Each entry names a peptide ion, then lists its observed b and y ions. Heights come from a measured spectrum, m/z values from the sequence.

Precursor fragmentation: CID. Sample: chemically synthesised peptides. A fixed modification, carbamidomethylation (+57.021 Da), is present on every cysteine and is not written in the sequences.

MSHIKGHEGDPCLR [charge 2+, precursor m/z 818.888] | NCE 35
<peaks>
288.203 1 (y2)
356.139 8 (b3)
396.203 1 (b7²⁺)
448.234 1 (y3)
469.223 8 (b4)
492.222 1 (y8²⁺)
545.286 100 (y4)
584.780 1 (y10²⁺)
597.318 4 (b5)
641.322 2 (y11²⁺)
654.339 3 (b6)
660.313 1 (y5)
709.852 9 (y12²⁺)
717.335 6 (y6)
731.832 1 (b13²⁺)
791.398 4 (b7)
846.377 5 (y7)
920.441 5 (b8)
977.462 1 (b9)
983.436 4 (y8)
1040.458 24 (y9)
1092.489 67 (b10)
1168.553 12 (y10)
1189.542 1 (b11)
1281.637 2 (y11)
1349.573 1 (b12)
1418.696 1 (y12)
1462.657 1 (b13)
1505.728 1 (y13)
</peaks>

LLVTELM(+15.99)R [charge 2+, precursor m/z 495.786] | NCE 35
<peaks>
175.119 4 (y1)
227.175 44 (b2)
282.644 1 (y4²⁺)
322.154 5 (y2)
326.244 15 (b3)
333.168 1 (y5²⁺)
382.702 20 (y6²⁺)
427.292 5 (b4)
435.238 11 (y3)
439.244 3 (y7²⁺)
556.334 5 (b5)
564.281 13 (y4)
665.329 64 (y5)
669.418 3 (b6)
764.397 100 (y6)
816.454 7 (b7)
877.481 3 (y7)
</peaks>

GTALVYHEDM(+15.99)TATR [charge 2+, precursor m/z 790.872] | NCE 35
<peaks>
230.114 1 (b3)
276.167 4 (y2)
343.198 11 (b4)
347.204 3 (y3)
420.182 1 (y7²⁺)
436.219 1 (b8²⁺)
442.266 11 (b5)
448.251 6 (y4)
488.711 13 (y8²⁺)
567.250 2 (b10²⁺)
570.243 19 (y9²⁺)
595.287 25 (y5)
605.329 7 (b6)
619.777 21 (y10²⁺)
676.319 23 (y11²⁺)
710.314 20 (y6)
711.838 14 (y12²⁺)
742.388 33 (b7)
762.362 2 (y13²⁺)
839.356 46 (y7)
871.431 14 (b8)
976.415 78 (y8)
986.458 30 (b9)
1133.493 4 (b10)
1139.479 100 (y9)
1234.541 3 (b11)
1238.547 22 (y10)
1305.578 5 (b12)
1351.631 2 (y11)
1406.626 4 (b13)
1422.668 1 (y12)
</peaks>

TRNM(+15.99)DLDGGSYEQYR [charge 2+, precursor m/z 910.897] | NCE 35
<peaks>
258.156 1 (b2)
338.182 1 (y2)
372.199 1 (b3)
460.201 1 (b8²⁺)
466.241 8 (y3)
519.234 1 (b4)
532.227 1 (b10²⁺)
594.270 1 (y10²⁺)
595.283 2 (y4)
634.261 19 (b5)
678.280 1 (b12²⁺)
725.301 1 (y12²⁺)
742.310 1 (b13²⁺)
747.345 3 (b6)
758.347 2 (y5)
782.323 2 (y13²⁺)
823.841 1 (b14²⁺)
845.379 5 (y6)
860.373 2 (y14²⁺)
862.372 61 (b7)
902.400 29 (y7)
919.394 1 (b8)
959.422 100 (y8)
976.415 1 (b9)
1063.447 1 (b10)
1074.449 5 (y9)
1187.533 33 (y10)
1226.511 1 (b11)
1302.560 2 (y11)
1355.553 6 (b12)
1449.595 1 (y12)
1483.612 2 (b13)
1563.638 1 (y13)
1646.675 1 (b14)
</peaks>

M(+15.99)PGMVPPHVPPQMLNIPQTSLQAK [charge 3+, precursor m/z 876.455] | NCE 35
<peaks>
245.095 1 (b2)
302.117 1 (b3)
324.190 1 (y6²⁺)
346.208 1 (y3)
388.219 1 (y7²⁺)
432.199 3 (b8²⁺)
433.157 3 (b4)
436.745 5 (y8²⁺)
459.293 2 (y4)
481.733 1 (b9²⁺)
493.287 1 (y9²⁺)
530.259 1 (b10²⁺)
532.226 11 (b5)
546.325 3 (y5)
550.309 1 (y10²⁺)
629.279 1 (b6)
642.815 3 (b12²⁺)
647.372 6 (y6)
672.371 1 (y12²⁺)
708.335 8 (b13²⁺)
726.331 7 (b7)
736.401 1 (y13²⁺)
764.877 14 (b14²⁺)
775.431 2 (y7)
784.927 2 (y14²⁺)
821.899 23 (b15²⁺)
833.453 100 (y15²⁺)
863.390 5 (b8)
872.484 1 (y8)
878.441 1 (b16²⁺)
882.987 2 (y16²⁺)
926.967 1 (b17²⁺)
951.517 5 (y17²⁺)
962.459 29 (b9)
985.568 8 (y9)
990.996 1 (b18²⁺)
1000.043 1 (y18²⁺)
1041.520 2 (b19²⁺)
1048.570 57 (y19²⁺)
1059.511 1 (b10)
1085.036 1 (b20²⁺)
1098.104 15 (y20²⁺)
1099.611 16 (y10)
1141.578 3 (b21²⁺)
1156.564 1 (b11)
1163.624 5 (y21²⁺)
1192.135 14 (y22²⁺)
1212.695 5 (y11)
1240.661 6 (y23²⁺)
1241.126 6 (b23²⁺)
1284.623 1 (b12)
1343.735 3 (y12)
1415.663 1 (b13)
1471.794 1 (y13)
1528.747 1 (b14)
1568.846 1 (y14)
1642.790 1 (b15)
1665.899 3 (y15)
1755.874 2 (b16)
1764.968 1 (y16)
</peaks>

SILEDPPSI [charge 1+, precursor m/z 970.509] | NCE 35
<peaks>
314.207 1 (b3)
316.187 5 (y3)
413.239 100 (y4)
443.250 1 (b4)
528.266 15 (y5)
558.277 2 (b5)
655.330 6 (b6)
657.309 3 (y6)
752.383 7 (b7)
770.393 11 (y7)
839.415 26 (b8)
883.477 1 (y8)
</peaks>

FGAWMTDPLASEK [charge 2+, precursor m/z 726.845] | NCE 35
<peaks>
205.097 1 (b2)
276.134 9 (b3)
276.155 9 (y2)
322.684 1 (y6²⁺)
363.187 11 (y3)
380.198 1 (y7²⁺)
434.225 26 (y4)
462.214 20 (b4)
496.242 1 (y9²⁺)
547.309 1 (y5)
589.282 18 (y10²⁺)
593.254 32 (b5)
624.800 3 (y11²⁺)
644.361 49 (y6)
653.311 1 (y12²⁺)
694.302 9 (b6)
759.388 33 (y7)
809.329 23 (b7)
860.436 100 (y8)
906.381 1 (b8)
991.477 93 (y9)
1019.466 6 (b9)
1090.503 15 (b10)
1177.535 29 (b11)
1177.556 29 (y10)
1248.593 3 (y11)
1305.614 3 (y12)
1306.577 4 (b12)
</peaks>

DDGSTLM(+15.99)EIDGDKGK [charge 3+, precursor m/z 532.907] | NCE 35
<peaks>
166.618 1 (y3²⁺)
204.134 1 (y2)
224.132 1 (y4²⁺)
231.061 12 (b2)
252.642 1 (y5²⁺)
288.083 2 (b3)
310.156 2 (y6²⁺)
332.229 1 (y3)
366.698 1 (y7²⁺)
375.115 3 (b4)
447.256 1 (y4)
476.162 1 (b5)
504.737 6 (y9²⁺)
561.279 7 (y10²⁺)
589.246 1 (b6)
619.305 2 (y6)
655.319 8 (y12²⁺)
683.830 100 (y13²⁺)
697.293 1 (b13²⁺)
725.804 1 (b14²⁺)
732.389 2 (y7)
736.282 1 (b7)
741.343 3 (y14²⁺)
861.431 1 (y8)
865.324 1 (b8)
978.408 1 (b9)
1008.467 1 (y9)
1093.435 1 (b10)
1121.551 1 (y10)
1265.484 1 (b12)
</peaks>

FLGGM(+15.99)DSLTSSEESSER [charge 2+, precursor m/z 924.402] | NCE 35
<peaks>
261.160 1 (b2)
304.162 3 (y2)
318.181 1 (b3)
375.203 3 (b4)
391.194 8 (y3)
478.226 22 (y4)
506.215 1 (y9²⁺)
522.238 5 (b5)
606.273 2 (y11²⁺)
607.268 18 (y5)
637.265 29 (b6)
724.297 9 (b7)
736.311 17 (y6)
737.304 7 (y13²⁺)
765.815 6 (y14²⁺)
794.326 40 (y15²⁺)
823.343 44 (y7)
837.381 18 (b8)
850.868 13 (y16²⁺)
910.375 72 (y8)
938.429 5 (b9)
1011.423 100 (y9)
1025.461 8 (b10)
1112.493 2 (b11)
1124.507 34 (y10)
1211.539 29 (y11)
1241.535 5 (b12)
1326.566 20 (y12)
1370.578 7 (b13)
1457.610 4 (b14)
1473.601 4 (y13)
1530.622 4 (y14)
1544.642 1 (b15)
1587.644 12 (y15)
1673.685 3 (b16)
1700.728 1 (y16)
</peaks>

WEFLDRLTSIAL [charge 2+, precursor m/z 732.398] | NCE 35
<peaks>
316.129 9 (b2)
316.223 9 (y3)
387.248 1 (y7²⁺)
403.255 10 (y4)
424.208 1 (b6²⁺)
463.198 5 (b3)
480.751 1 (b7²⁺)
501.303 1 (y9²⁺)
504.303 3 (y5)
531.274 4 (b8²⁺)
574.790 27 (b9²⁺)
574.837 27 (y10²⁺)
576.282 4 (b4)
617.387 46 (y6)
631.332 55 (b10²⁺)
639.359 1 (y11²⁺)
666.851 100 (b11²⁺)
691.309 6 (b5)
773.488 4 (y7)
847.410 5 (b6)
888.515 10 (y8)
960.494 13 (b7)
1001.599 9 (y9)
1061.542 43 (b8)
1148.573 43 (b9)
1148.667 43 (y10)
1261.658 36 (b10)
1277.710 1 (y11)
1332.695 4 (b11)
</peaks>